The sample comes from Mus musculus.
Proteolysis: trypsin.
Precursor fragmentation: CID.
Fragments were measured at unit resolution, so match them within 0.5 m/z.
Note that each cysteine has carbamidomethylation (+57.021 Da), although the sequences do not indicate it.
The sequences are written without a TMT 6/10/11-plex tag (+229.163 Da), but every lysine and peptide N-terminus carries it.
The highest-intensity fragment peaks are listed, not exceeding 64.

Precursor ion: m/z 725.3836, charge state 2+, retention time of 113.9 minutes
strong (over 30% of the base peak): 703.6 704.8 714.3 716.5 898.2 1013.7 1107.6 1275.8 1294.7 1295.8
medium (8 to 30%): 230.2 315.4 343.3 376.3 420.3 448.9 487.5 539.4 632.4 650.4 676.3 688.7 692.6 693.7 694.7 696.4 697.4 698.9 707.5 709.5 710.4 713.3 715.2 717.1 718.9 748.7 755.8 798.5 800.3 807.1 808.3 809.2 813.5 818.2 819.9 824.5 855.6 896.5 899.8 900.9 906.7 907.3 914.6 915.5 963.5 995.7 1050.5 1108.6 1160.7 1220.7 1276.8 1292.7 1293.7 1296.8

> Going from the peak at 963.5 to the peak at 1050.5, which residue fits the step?
gap=87.0; residue=serine (S); residue mass=87.0

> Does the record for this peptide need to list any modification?
No.

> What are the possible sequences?
IGSYYTVFDR 99%

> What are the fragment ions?
315.4 -> a1, 343.3 -> b1, 420.3 -> y3-NH3, 487.5 -> b3, 632.4 -> b4-H2O, 650.4 -> b4, 716.5 -> parent-H2O++, 800.3 -> y6, 813.5 -> b5, 896.5 -> b6-H2O, 914.6 -> b6, 915.5 -> b6 M+1, 963.5 -> y7, 995.7 -> b7-H2O, 1013.7 -> b7, 1050.5 -> y8, 1107.6 -> y9, 1108.6 -> y9 M+1, 1160.7 -> b8, 1275.8 -> b9, 1276.8 -> b9 M+1

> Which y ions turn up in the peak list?
y6, y7, y8 and y9.

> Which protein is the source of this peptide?
Cathepsin D (Ctsd, P18242), residues 388 to 397.

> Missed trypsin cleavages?
None were missed.